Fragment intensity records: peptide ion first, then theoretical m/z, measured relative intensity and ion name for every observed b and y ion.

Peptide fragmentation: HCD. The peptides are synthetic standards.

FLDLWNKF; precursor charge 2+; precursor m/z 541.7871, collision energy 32
822.41 <999> "y6"
376.19 <679> "b3"
294.18 <460> "y2"
408.22 <430> "y3"
261.16 <410> "b2"
594.30 <380> "y4"
707.39 <270> "y5"
935.50 <260> "y7"
166.09 <100> "y1"
675.35 <80> "b5"
489.27 <50> "b4"
354.20 <20> "y5^2"

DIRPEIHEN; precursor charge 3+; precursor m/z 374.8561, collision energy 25
447.73 <999> "y7^2"
504.27 <200> "y8^2"
369.67 <140> "y6^2"
495.75 <90> "b8^2"
738.34 <90> "y6"
133.06 <80> "y1"
385.22 <80> "b3"
229.12 <70> "b2"
399.16 <70> "y3"
512.25 <70> "y4"
724.40 <50> "b6"
193.11 <40> "b3^2"
611.31 <40> "b5"
641.29 <40> "y5"
262.10 <30> "y2"

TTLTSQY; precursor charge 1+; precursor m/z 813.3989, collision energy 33
203.10 <999> "b2"
417.23 <821> "b4"
310.14 <777> "y2"
316.19 <599> "b3"
397.17 <377> "y3"
498.22 <222> "y4"
182.08 <178> "y1"
632.33 <155> "b6"
504.27 <133> "b5"
611.30 <133> "y5"

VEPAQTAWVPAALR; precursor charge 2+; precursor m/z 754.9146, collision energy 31
527.33 <999> "y5"
812.48 <939> "y7"
984.56 <739> "y9"
883.51 <579> "y8"
640.86 <480> "y12^2"
626.40 <460> "y6"
1112.62 <270> "y10"
1280.71 <250> "y12"
229.12 <190> "b2"
175.12 <130> "y1"
1183.66 <120> "y11"
397.21 <50> "b4"
288.20 <40> "y2"
525.27 <40> "b5"
697.35 <40> "b7"
326.17 <30> "b3"
556.81 <30> "y10^2"
359.24 <20> "y3"
430.28 <20> "y4"
982.50 <20> "b9"

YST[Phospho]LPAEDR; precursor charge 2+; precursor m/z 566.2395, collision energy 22
587.28 <999> "y5"
294.14 <150> "y5^2"
251.10 <120> "b2"
432.12 <110> "b3"
545.20 <100> "b4"
700.36 <100> "y6"
881.38 <80> "y7"
968.41 <60> "y8"
290.15 <40> "y2"
175.12 <20> "y1"
484.71 <20> "y8^2"
490.23 <20> "y4"

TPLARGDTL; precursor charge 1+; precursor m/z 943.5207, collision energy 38
711.38 <999> "b7"
312.19 <632> "b3"
383.23 <402> "b4"
199.11 <379> "b2"
842.47 <333> "y8"
539.33 <310> "b5"
561.30 <161> "y5"
632.34 <161> "y6"
596.35 <126> "b6"

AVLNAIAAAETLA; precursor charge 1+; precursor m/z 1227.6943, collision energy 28
469.28 <999> "b5"
724.44 <919> "b8"
795.47 <819> "b9"
582.36 <719> "b6"
653.40 <599> "b7"
924.51 <360> "b10"
1025.56 <270> "b11"
398.24 <260> "b4"
646.34 <60> "y7"
171.11 <40> "b2"
284.20 <40> "b3"
1138.65 <40> "b12"
575.30 <30> "y6"

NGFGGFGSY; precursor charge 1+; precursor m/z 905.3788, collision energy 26
587.25 <999> "y6"
319.14 <896> "b3"
473.20 <586> "y4"
734.31 <551> "y7"
530.22 <431> "y5"
580.25 <431> "b6"
326.13 <379> "y3"
724.30 <379> "b8"
433.18 <362> "b5"
269.11 <344> "y2"
791.34 <327> "y8"
376.16 <276> "b4"
172.07 <172> "b2"
637.27 <172> "b7"
182.08 <155> "y1"

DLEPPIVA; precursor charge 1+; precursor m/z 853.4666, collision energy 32
496.31 <999> "y5"
399.26 <100> "y4"
229.12 <50> "b2"
764.42 <50> "b7"
455.21 <30> "b4"
552.27 <30> "b5"
665.35 <30> "b6"
358.16 <20> "b3"
189.12 <10> "y2"

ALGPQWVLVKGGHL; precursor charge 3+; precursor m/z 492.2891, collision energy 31
645.87 <999> "y12^2"
723.45 <819> "y7"
185.13 <699> "b2"
511.30 <609> "y5"
822.52 <579> "y8"
610.37 <529> "y6"
383.20 <430> "y4"
1008.60 <430> "y9"
617.36 <380> "y11^2"
504.80 <270> "y9^2"
568.83 <200> "y10^2"
269.16 <180> "y2"
242.15 <150> "b3"
362.23 <110> "y7^2"
411.76 <100> "y8^2"
132.10 <80> "y1"
702.41 <60> "y13^2"
326.18 <50> "y3"
1136.66 <50> "y10"
256.15 <40> "y5^2"
305.69 <20> "y6^2"

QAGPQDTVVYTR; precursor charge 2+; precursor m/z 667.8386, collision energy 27
439.23 <999> "y3"
853.44 <939> "y7"
539.78 <889> "y9^2"
1135.57 <859> "y10"
538.30 <839> "y4"
738.41 <719> "y6"
568.29 <639> "y10^2"
637.37 <470> "y5"
200.10 <450> "b2"
1078.55 <370> "y9"
354.18 <340> "b4"
276.17 <320> "y2"
981.50 <200> "y8"
175.12 <160> "y1"
257.12 <150> "b3"
603.81 <120> "y11^2"
1206.61 <80> "y11"
482.24 <40> "b5"
597.26 <40> "b6"
896.45 <30> "b9"
491.25 <20> "y8^2"
698.31 <20> "b7"